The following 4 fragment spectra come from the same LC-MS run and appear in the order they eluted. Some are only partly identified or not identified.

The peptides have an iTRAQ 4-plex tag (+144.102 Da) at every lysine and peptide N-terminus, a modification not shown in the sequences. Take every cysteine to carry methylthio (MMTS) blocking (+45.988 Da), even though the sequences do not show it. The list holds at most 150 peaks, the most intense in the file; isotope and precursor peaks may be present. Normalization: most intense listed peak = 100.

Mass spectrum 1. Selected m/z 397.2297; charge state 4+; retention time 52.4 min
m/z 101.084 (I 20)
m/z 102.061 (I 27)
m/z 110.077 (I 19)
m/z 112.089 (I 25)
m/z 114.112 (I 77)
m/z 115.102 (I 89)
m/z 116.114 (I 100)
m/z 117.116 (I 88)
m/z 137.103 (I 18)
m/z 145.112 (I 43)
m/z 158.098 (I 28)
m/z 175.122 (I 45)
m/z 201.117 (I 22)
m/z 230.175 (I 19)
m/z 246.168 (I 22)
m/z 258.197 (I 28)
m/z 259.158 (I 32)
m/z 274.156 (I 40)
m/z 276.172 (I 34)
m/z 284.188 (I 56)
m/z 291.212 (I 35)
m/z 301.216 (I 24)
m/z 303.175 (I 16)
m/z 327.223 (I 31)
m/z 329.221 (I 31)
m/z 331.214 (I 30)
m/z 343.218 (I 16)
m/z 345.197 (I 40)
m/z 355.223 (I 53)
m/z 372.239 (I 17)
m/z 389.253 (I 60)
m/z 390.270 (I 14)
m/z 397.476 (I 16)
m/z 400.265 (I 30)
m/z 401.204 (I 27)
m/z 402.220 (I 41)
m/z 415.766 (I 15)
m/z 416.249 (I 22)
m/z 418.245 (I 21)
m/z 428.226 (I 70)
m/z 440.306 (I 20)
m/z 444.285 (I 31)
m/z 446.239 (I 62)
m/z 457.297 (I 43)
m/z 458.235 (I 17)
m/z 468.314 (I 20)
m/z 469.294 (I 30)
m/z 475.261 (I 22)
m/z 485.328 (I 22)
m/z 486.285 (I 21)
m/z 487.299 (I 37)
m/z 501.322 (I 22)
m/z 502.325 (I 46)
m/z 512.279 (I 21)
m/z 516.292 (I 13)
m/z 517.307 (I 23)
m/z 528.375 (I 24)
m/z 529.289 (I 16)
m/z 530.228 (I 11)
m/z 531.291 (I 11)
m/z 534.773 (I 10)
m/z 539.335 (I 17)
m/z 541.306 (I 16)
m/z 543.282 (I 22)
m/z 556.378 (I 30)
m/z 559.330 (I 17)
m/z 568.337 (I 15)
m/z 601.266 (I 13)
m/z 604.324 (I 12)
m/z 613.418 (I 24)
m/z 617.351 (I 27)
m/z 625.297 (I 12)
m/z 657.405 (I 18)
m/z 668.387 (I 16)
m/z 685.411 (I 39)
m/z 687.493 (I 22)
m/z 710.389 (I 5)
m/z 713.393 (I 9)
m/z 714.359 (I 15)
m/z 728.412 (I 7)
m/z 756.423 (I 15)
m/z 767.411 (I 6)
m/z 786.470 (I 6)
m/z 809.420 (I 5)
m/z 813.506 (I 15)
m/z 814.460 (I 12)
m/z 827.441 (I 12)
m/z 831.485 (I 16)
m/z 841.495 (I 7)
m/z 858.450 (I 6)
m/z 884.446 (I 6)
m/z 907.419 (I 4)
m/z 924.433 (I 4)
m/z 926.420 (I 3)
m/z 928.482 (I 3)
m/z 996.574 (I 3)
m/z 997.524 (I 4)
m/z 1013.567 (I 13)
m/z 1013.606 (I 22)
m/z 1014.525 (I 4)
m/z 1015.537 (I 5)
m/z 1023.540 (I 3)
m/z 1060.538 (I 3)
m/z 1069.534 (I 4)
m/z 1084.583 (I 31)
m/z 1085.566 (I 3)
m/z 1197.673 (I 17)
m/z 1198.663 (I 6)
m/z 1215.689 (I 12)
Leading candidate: unassigned

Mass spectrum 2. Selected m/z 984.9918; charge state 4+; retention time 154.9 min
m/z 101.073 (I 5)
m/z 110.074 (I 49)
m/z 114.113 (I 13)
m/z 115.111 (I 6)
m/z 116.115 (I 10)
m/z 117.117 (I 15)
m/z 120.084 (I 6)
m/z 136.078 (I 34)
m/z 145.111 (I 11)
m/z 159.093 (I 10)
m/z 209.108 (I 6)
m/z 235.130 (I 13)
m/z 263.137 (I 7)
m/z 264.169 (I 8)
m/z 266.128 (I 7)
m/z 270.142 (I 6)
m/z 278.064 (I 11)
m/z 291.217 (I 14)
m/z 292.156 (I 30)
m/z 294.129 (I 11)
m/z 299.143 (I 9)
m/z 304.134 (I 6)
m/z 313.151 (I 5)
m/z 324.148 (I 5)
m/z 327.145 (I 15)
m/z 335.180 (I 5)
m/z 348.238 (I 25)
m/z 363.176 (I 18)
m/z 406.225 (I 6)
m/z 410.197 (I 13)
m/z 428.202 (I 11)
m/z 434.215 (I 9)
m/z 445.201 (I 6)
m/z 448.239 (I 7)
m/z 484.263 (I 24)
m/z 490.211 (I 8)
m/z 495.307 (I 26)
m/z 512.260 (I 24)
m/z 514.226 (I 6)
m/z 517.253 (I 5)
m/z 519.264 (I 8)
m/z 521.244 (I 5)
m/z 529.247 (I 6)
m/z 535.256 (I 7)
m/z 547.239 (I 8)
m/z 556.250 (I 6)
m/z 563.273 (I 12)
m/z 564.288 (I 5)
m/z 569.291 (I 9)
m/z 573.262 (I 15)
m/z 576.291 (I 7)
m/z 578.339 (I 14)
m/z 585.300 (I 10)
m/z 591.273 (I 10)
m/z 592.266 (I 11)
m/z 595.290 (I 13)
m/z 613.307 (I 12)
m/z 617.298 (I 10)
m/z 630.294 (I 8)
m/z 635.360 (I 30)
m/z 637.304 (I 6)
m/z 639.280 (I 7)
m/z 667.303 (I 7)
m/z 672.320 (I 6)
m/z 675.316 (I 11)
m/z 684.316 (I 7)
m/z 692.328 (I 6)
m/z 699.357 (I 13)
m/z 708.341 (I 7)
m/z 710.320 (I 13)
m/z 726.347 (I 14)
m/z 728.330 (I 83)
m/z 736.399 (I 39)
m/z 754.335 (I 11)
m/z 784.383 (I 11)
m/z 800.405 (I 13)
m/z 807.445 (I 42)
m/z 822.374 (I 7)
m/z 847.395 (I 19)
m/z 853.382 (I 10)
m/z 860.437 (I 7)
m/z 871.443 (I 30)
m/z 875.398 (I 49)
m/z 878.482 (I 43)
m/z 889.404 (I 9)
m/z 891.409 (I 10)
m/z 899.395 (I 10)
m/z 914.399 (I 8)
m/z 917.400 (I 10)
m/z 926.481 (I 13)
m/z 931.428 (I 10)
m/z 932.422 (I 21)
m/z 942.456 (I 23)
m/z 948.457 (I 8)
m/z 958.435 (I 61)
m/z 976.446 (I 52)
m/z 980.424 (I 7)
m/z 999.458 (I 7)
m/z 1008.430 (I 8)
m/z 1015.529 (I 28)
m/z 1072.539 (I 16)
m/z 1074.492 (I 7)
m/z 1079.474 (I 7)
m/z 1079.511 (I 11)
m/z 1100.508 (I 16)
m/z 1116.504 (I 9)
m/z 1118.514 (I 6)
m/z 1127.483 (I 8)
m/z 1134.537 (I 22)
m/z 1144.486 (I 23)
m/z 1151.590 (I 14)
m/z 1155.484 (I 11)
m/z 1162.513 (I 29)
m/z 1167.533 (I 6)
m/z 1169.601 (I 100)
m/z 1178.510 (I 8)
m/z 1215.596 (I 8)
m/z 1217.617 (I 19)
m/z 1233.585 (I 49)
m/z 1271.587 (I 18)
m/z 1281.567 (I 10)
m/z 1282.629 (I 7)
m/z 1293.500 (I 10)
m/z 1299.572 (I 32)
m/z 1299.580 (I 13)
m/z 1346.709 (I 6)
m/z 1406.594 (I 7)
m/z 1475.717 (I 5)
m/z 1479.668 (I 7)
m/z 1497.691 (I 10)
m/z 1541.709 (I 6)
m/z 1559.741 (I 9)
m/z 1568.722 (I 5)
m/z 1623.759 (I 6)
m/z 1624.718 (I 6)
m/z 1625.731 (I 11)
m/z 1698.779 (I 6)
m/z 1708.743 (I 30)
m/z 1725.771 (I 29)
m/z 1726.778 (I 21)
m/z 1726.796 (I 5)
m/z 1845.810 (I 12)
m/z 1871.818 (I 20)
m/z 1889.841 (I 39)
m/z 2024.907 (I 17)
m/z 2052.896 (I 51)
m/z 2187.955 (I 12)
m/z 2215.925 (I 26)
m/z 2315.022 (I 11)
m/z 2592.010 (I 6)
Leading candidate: no peptide assigned

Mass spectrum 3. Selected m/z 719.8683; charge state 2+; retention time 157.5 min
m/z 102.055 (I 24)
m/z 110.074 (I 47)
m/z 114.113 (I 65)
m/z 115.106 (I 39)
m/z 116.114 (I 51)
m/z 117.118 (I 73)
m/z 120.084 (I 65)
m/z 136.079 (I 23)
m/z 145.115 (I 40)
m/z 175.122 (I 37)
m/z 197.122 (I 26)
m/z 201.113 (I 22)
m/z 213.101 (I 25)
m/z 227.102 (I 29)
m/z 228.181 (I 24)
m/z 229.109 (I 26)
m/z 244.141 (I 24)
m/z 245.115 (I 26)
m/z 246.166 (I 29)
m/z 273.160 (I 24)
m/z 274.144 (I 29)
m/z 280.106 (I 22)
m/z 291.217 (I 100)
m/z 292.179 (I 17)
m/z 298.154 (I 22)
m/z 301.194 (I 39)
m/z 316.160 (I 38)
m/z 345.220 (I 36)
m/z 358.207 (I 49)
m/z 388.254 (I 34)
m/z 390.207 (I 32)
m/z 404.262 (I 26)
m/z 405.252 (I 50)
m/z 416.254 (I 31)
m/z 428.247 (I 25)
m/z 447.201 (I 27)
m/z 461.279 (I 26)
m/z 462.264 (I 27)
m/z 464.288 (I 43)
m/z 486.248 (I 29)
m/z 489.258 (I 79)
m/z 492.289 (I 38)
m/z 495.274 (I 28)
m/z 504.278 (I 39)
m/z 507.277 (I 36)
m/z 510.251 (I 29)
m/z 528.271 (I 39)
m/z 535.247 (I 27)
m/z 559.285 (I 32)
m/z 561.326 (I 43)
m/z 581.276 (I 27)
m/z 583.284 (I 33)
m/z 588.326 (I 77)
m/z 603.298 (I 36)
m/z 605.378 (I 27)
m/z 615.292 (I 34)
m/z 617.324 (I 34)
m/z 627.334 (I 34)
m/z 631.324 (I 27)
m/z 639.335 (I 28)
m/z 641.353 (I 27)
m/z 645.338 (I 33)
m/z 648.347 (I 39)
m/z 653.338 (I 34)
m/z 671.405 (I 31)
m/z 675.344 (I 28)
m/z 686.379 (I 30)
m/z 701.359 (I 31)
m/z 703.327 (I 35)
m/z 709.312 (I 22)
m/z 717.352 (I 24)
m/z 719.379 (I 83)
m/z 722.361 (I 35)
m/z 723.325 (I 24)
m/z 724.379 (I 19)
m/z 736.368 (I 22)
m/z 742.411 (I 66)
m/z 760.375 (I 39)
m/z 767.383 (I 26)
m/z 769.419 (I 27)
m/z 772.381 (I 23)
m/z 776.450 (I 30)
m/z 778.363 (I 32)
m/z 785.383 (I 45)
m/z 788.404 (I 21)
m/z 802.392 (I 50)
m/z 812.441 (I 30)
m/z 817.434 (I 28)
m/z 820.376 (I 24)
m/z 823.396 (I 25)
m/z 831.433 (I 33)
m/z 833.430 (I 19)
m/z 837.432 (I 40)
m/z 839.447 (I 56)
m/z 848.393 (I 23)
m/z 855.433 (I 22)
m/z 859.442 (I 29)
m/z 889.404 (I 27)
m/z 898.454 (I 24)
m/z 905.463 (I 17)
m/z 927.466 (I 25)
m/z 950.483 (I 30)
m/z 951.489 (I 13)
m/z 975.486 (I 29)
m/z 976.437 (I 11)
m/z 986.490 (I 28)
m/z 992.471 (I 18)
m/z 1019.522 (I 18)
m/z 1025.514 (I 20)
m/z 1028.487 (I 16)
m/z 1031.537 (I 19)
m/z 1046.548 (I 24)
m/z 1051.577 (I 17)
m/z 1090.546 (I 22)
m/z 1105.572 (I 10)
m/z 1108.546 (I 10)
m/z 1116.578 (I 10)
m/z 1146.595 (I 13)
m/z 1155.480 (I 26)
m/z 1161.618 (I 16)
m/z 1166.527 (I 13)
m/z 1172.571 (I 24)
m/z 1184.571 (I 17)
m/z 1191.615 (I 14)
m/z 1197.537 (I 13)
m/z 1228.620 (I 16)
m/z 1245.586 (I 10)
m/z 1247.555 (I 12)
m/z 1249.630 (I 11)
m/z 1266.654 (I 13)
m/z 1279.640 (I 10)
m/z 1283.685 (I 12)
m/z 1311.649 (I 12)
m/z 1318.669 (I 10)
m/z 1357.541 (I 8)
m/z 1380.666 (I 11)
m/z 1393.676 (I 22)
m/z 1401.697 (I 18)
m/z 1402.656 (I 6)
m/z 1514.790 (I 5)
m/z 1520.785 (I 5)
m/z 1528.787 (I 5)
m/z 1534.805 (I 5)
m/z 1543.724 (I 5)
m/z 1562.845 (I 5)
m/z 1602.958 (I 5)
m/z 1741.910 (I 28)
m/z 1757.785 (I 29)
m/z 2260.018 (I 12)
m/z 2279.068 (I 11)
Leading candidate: not identified

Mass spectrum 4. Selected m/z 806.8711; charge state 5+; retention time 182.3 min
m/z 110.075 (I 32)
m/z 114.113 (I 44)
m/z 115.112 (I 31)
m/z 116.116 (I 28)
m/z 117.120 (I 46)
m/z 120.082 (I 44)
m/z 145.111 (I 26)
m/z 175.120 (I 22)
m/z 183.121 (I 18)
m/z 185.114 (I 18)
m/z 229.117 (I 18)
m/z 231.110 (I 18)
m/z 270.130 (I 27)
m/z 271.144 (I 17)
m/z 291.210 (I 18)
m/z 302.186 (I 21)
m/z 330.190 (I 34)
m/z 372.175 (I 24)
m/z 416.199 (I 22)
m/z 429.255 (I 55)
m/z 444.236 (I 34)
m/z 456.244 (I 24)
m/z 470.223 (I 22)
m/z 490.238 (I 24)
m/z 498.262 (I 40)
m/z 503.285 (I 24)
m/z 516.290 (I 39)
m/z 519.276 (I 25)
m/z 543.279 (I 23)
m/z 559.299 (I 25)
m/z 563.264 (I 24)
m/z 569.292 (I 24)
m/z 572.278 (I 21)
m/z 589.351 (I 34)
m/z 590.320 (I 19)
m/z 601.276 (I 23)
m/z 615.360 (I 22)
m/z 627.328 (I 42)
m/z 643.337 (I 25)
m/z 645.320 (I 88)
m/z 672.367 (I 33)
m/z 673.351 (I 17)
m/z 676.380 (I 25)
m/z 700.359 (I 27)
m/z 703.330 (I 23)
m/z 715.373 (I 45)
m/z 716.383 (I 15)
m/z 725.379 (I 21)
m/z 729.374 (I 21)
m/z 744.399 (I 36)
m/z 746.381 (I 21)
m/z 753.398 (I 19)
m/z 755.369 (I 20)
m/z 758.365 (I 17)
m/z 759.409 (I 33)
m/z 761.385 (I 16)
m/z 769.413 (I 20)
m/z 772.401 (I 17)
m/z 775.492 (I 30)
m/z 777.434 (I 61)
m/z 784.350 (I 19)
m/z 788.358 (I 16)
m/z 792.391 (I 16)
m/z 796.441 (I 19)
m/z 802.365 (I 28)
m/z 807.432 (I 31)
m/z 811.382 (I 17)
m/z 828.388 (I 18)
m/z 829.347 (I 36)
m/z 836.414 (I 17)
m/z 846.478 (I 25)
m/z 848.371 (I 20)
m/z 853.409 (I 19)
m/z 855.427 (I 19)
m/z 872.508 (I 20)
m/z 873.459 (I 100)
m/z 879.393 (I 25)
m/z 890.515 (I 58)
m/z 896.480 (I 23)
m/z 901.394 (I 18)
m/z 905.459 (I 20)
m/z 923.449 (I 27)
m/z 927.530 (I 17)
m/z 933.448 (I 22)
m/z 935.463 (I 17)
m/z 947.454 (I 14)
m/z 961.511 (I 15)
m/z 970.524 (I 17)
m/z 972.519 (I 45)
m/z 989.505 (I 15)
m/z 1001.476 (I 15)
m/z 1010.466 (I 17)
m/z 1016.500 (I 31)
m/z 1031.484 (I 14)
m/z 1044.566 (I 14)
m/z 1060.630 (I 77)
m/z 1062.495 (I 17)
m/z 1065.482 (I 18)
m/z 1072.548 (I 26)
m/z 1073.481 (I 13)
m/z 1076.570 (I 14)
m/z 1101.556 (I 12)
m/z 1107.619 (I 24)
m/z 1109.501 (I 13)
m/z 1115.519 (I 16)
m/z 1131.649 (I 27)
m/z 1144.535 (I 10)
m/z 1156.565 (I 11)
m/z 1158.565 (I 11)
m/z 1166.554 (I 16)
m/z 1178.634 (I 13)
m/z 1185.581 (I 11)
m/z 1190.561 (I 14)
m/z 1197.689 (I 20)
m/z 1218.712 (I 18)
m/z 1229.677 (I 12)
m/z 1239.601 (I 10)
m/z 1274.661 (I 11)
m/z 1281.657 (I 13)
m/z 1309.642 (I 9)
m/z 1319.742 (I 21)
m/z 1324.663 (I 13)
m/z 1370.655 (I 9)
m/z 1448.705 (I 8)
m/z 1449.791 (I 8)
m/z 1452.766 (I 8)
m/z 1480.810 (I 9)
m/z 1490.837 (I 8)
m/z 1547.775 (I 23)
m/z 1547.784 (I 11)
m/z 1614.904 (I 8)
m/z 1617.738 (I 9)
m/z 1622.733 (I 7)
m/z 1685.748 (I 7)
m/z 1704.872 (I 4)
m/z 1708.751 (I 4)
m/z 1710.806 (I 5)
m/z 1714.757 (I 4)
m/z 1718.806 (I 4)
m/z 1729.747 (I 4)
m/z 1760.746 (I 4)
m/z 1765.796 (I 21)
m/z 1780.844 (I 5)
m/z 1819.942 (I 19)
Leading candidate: no reliable match

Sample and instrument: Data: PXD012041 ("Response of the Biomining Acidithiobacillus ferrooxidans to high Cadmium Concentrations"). Sampled organism(s): Acidithiobacillus ferrooxidans ATCC 53993. Cells washed, sonicated; proteins precipitated, reduced (TCEP), alkylated (MMTS), trypsin-digested, iTRAQ 4-plex labelled (114 control, 115 adapted 100 mM CdSO4, 116 75 mM CdSO4 shock), pooled; nanoLC C18 250 min gradient, TripleTOF 5600 IDA. Sample conditions: strain: ATCC 53993; material: cells; itraq mix: control (114), adapted to 100 mM CdSO4 (115), 60 min shock in 75 mM CdSO4 (116). Peptides were produced with trypsin as the protease. These spectra were measured on TripleTOF 5600.